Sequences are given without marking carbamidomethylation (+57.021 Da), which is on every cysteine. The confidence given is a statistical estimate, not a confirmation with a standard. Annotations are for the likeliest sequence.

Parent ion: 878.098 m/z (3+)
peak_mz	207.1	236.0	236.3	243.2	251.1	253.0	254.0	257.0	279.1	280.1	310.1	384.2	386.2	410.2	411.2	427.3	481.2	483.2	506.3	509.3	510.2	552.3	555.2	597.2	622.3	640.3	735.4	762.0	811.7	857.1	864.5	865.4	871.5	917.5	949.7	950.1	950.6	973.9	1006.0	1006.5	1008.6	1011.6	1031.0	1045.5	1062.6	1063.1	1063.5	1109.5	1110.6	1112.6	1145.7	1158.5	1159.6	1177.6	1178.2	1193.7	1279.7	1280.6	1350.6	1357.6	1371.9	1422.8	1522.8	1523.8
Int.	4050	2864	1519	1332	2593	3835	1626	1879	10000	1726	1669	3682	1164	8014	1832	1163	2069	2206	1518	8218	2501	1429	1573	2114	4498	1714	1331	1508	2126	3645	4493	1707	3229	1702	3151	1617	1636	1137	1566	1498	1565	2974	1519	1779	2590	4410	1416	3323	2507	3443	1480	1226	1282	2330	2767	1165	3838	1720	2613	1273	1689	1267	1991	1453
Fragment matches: y2 +YK 310.1; y4 +EL 552.3; y7 +GM(+15.99)D 871.5; y8 +H 1008.6; y9 +T 1109.5; y11 +GI 1279.7; y11²⁺ 640.3; y12 +A 1350.6; y14 +TA 1522.8; y14²⁺ 762.0; y15²⁺ +V 811.7; y17²⁺ +EF 949.7; y18²⁺ +L 1006.0; y19²⁺ +L 1062.6; y21²⁺ +MV 1177.6; b2 +(+26.02)-DH 279.1; b3 +M 410.2; b4 +V 509.3; b5 +L 622.3; b6 +L 735.4; b7 +E 864.5; b8 +F 1011.6; b8²⁺ 506.3; a2 251.1; a4 481.2; y11³⁺ or y7-H2O²⁺ 427.3; b3 M+1 411.2; b4 M+1 510.2; b7 M+1 865.4; y11 M+1 1280.6
Top candidate: (+26.02)-DHMVLLEFVTAAGITHGM(+15.99)DELYK
Confidence in the match: toss-up
Precursor neutral mass: 2631.272 Da

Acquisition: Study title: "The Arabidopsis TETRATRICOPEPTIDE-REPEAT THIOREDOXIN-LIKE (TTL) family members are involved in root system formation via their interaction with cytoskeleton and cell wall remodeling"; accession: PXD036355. This one is from Arabidopsis thaliana. Recorded for this sample: material: seedlings (2-week-old); extract: anti-GFP immunoprecipitate. Enzymatic digestion was performed using trypsin. Mass spectrometer used: Orbitrap Fusion. The fragment scans are low resolution (about ±0.5 m/z).